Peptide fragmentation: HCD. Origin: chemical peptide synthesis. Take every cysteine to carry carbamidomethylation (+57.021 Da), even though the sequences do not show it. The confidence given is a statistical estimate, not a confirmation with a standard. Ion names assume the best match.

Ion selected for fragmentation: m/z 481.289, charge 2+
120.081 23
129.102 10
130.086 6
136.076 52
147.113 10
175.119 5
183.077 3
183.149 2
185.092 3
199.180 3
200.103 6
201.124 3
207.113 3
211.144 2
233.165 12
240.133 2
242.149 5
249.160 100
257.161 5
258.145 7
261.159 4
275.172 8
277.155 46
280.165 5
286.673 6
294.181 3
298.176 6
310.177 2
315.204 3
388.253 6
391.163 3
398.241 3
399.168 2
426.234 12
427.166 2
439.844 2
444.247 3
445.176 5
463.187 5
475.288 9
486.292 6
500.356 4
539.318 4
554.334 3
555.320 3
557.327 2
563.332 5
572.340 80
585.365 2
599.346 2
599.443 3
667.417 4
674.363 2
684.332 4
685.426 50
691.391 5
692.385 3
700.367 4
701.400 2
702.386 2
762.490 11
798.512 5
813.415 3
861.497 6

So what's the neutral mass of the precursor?
960.563 Da, from (m/z − 1.00728) × 2.

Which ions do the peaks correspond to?
y1 (147.113), y2 (275.172), y3 (388.253), y4 (475.288), y5 (572.340), y5^2 (286.673), y6 (685.426), y7 (798.512), b2 (277.155), y1-18 (129.102), y1-17 (130.086), y2-18 (257.161), y2-17 (258.145), y5-18 (554.334), y5-17 (555.320), y6-18 (667.417), a2 (249.160), internal IP-28 (183.149), internal PS (185.092), internal SL (201.124), internal IP (211.144), internal LQ (242.149), internal IPS-18 (280.165), internal IPS (298.176), internal PSLQ (426.234), imm Y (136.076)

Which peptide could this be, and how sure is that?
YIIPSLQK (very strong)
Probable second peptide in the scan: VGLQFLQR (2+), giving y1 (175.119), b4 (398.241), y4 (563.332), y5 (691.391), y7 (861.497)